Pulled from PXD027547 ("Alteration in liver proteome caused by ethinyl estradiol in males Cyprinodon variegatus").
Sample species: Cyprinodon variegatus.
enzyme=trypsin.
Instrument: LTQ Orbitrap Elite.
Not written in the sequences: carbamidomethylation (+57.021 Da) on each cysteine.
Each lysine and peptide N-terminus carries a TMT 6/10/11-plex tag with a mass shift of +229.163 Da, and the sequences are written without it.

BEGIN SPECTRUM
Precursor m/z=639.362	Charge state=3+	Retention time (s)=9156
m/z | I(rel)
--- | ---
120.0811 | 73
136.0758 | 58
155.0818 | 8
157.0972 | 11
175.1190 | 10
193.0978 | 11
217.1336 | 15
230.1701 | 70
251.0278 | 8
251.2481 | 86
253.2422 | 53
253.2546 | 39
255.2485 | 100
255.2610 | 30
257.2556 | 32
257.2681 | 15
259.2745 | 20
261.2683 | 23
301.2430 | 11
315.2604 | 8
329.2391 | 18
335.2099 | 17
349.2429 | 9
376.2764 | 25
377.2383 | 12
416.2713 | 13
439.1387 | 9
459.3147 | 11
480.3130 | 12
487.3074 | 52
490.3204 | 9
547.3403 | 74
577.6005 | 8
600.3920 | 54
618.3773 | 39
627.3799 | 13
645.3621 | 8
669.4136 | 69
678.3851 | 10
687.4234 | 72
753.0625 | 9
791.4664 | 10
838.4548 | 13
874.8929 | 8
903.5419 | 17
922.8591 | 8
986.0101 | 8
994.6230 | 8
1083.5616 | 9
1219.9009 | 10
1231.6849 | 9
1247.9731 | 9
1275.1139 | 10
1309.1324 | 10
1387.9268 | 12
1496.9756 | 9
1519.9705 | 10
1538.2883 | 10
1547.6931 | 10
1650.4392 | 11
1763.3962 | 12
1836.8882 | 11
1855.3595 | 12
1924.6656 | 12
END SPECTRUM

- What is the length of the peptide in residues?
  It has 14 residues.

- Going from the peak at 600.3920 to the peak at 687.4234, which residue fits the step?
  The two peaks differ by 87.0314; this matches serine (S), residue mass 87.0320.

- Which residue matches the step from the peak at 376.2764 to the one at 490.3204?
  Gap of 114.0440 observed, consistent with residue mass 114.0429 for asparagine (N).

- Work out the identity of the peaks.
  120.0811 immonium F
136.0758 immonium Y
230.1701 intact tag
301.2430 a1
329.2391 b1
376.2764 y1
416.2713 b2
459.3147 a3
487.3074 b3
490.3204 y2
547.3403 y3
600.3920 b4
618.3773 y4
669.4136 b5-H2O
687.4234 b5
838.4548 y6

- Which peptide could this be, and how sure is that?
  VSALSPFFGYAGNK
Certainty: near certain

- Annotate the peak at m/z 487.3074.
  m/z 487.3074 is labelled b3, which refers to the first 3 residues (VSA), charge 1+.

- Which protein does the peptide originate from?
  long-chain-fatty-acid--CoA ligase (A0A3Q2E6S1), residues 440 to 453.

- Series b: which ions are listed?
  b1, b2, b3, b4 and b5.